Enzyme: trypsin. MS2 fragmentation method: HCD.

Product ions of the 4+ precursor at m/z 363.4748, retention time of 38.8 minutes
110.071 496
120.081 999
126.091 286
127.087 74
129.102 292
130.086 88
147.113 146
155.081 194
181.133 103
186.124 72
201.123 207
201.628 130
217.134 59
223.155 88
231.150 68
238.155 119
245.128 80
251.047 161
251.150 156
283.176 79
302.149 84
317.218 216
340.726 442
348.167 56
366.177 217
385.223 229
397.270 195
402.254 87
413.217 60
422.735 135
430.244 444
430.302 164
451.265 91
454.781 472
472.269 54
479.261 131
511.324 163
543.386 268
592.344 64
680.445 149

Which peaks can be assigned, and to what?
147.11 y1; 317.22 y2; 430.30 y3; 543.39 y4; 680.45 y5; 340.73 y5²⁺; 397.27 y6²⁺; 454.78 y7²⁺; 511.32 y8²⁺; 186.12 b2; 283.18 b3; 430.24 b4; 129.10 y1-H2O; 130.09 y1-NH3; 413.22 b4-NH3; 127.09 internal-GP-CO; 155.08 internal-GP; 217.13 internal-PF-CO; 223.16 internal-LH-CO; 245.13 internal-PF; 251.15 internal-LH; 302.15 internal-GPF; 366.18 internal-DLH; 479.26 internal-IDLH; 110.07 immonium H; 120.08 immonium F; 126.09 immonium K(ac)-NH3

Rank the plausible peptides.
KGPFIDLHLLK[+42.0106]K
Confidence: good
Could also be: -